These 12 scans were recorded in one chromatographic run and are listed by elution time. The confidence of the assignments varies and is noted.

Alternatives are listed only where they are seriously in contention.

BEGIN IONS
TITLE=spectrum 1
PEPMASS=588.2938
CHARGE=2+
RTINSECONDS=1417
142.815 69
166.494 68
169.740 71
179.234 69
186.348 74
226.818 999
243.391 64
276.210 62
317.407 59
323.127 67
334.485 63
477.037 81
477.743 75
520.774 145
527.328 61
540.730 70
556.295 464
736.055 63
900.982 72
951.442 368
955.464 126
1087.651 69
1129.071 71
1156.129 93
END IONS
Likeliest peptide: not identified

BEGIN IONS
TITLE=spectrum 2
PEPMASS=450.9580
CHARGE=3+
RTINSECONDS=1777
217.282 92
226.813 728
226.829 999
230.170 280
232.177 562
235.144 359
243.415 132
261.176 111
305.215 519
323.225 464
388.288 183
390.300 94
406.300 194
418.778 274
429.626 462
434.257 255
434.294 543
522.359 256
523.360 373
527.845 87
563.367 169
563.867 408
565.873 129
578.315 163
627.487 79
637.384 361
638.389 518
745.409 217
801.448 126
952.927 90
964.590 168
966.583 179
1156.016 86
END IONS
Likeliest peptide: no confident match

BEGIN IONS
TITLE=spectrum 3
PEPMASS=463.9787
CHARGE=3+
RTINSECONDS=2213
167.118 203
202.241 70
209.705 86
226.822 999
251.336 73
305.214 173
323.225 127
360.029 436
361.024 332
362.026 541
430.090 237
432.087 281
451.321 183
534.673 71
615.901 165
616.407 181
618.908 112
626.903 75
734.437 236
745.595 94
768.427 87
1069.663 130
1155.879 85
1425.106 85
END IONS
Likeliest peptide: unassigned

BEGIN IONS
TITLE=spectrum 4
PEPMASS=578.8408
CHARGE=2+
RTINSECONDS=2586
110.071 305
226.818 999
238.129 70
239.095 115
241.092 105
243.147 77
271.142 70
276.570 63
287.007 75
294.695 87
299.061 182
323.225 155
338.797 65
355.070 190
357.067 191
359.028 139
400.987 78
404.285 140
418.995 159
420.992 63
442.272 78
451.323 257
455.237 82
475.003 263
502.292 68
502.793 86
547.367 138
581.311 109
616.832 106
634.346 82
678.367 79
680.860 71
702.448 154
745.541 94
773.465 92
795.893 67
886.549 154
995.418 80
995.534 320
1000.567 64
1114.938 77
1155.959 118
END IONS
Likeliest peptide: no reliable match

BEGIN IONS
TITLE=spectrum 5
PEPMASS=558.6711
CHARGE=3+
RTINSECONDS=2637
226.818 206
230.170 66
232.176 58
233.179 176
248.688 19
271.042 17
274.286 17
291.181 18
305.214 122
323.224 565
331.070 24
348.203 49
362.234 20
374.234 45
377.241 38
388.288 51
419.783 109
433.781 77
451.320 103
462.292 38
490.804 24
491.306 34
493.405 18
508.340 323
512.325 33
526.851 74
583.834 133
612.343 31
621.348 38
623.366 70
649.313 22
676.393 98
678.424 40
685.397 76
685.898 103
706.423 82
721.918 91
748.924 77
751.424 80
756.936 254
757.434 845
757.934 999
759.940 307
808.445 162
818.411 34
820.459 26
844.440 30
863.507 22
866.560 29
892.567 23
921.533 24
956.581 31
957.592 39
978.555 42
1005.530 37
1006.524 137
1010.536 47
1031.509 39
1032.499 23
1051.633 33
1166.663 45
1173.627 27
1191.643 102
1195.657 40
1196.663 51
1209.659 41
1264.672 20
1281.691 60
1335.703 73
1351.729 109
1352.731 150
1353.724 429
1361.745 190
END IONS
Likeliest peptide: no reliable match

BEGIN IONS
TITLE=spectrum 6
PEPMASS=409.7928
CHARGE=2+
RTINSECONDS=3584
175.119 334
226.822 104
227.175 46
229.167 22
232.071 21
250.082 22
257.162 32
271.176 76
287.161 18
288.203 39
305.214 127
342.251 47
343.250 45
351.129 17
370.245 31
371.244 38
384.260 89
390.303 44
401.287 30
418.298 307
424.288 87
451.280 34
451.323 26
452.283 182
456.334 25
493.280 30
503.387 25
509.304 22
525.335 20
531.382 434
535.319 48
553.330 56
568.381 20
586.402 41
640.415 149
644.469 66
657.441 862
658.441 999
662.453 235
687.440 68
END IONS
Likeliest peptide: none found

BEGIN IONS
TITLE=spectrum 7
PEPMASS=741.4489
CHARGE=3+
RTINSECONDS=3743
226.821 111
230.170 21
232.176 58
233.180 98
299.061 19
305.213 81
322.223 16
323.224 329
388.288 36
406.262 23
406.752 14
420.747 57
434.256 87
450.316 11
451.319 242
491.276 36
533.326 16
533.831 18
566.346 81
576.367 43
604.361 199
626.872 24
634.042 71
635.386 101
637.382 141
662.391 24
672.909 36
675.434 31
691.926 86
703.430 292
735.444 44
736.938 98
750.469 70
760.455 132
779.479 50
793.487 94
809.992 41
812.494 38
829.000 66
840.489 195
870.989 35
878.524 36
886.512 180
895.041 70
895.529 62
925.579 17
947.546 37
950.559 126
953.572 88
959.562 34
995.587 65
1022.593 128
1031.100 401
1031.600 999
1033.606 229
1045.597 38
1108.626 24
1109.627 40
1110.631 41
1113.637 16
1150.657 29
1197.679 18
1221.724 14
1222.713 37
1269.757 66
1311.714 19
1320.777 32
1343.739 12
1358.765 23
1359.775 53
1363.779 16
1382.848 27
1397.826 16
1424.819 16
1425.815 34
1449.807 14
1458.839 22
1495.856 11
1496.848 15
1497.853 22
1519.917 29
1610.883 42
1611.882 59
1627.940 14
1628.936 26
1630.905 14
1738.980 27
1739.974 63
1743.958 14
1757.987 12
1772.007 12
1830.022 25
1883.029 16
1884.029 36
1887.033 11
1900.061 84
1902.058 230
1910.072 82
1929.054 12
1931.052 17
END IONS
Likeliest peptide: not identified

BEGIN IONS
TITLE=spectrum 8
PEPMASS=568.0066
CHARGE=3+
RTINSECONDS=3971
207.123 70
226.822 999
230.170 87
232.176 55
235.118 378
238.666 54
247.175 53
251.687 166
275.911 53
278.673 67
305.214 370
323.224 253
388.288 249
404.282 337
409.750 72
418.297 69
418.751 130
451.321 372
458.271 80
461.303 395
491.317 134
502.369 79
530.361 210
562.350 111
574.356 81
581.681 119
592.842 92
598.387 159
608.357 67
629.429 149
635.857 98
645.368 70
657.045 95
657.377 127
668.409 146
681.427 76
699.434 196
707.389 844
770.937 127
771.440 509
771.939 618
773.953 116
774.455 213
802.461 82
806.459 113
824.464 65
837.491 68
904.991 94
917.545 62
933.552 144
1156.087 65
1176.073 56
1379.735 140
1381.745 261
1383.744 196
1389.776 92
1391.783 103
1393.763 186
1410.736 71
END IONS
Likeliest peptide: no confident match

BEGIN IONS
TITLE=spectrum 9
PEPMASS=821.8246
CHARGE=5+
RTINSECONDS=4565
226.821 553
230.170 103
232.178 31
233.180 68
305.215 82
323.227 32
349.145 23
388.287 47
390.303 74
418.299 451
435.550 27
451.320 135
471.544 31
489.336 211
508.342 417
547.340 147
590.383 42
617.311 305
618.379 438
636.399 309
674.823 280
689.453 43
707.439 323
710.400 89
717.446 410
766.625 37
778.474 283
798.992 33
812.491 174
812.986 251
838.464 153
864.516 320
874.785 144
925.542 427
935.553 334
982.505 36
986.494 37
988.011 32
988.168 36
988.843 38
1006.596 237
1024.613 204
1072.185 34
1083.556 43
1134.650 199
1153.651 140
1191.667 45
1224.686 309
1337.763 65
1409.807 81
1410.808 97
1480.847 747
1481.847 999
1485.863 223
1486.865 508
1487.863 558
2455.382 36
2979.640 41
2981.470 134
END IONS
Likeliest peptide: unidentified
Seems to contain ions of: [+304.2071]-LAEVFAAQGK[+304.2071]/2 at m/z 821.49, with y1 451.320, b2 489.336, y2 508.342, b3 618.379, y3 636.399, y4 707.439, b4 717.446, y5 778.474, b5 864.516, y6 925.542, b6 935.553, b7 1006.596, y7 1024.613, b8 1134.650, y8 1153.651, b9 1191.667, y9 1224.686

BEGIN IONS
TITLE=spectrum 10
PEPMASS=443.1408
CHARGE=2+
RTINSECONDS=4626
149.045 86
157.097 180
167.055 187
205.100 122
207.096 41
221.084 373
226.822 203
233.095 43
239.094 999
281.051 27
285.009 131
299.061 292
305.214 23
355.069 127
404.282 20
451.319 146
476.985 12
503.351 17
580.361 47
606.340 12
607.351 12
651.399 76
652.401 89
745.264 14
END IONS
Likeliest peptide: no confident match

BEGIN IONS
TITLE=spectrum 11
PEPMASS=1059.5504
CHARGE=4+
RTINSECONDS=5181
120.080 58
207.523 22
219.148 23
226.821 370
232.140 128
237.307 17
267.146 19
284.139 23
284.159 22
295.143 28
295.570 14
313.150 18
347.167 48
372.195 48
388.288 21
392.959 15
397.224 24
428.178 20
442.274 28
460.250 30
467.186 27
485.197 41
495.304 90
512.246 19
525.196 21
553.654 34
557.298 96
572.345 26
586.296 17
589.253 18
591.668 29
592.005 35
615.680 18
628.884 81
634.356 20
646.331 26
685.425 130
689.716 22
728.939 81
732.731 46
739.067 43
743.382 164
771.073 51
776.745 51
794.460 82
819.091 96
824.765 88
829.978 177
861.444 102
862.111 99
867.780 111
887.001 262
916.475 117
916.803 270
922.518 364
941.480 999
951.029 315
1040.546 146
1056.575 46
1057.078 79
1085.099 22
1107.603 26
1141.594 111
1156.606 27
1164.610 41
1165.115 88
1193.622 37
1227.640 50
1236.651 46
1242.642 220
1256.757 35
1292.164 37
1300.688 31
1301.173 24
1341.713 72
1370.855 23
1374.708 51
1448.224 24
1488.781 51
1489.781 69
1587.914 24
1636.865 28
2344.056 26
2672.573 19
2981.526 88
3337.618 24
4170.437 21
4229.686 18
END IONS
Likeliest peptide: no peptide assigned

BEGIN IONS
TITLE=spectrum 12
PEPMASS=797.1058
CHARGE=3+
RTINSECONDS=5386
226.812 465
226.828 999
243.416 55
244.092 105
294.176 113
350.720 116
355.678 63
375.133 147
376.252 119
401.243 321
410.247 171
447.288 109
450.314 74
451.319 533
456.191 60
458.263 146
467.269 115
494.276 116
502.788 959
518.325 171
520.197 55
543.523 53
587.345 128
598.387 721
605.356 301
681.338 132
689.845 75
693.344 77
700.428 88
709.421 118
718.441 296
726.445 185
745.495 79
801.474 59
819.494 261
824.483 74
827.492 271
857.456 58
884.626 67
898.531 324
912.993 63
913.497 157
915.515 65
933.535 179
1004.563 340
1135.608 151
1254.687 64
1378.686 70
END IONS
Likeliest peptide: unassigned

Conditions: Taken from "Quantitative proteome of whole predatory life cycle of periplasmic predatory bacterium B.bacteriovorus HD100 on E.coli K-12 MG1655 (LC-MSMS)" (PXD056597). The sample was obtained from Bdellovibrio bacteriovorus HD100. Recorded for this sample: strain: HD100 and K-12 MG1655; material: cell pellet; genotype: wild type; medium: Ca/HEPES buffer. The proteins underwent trypsin digestion. MS instrument: Orbitrap Fusion Lumos.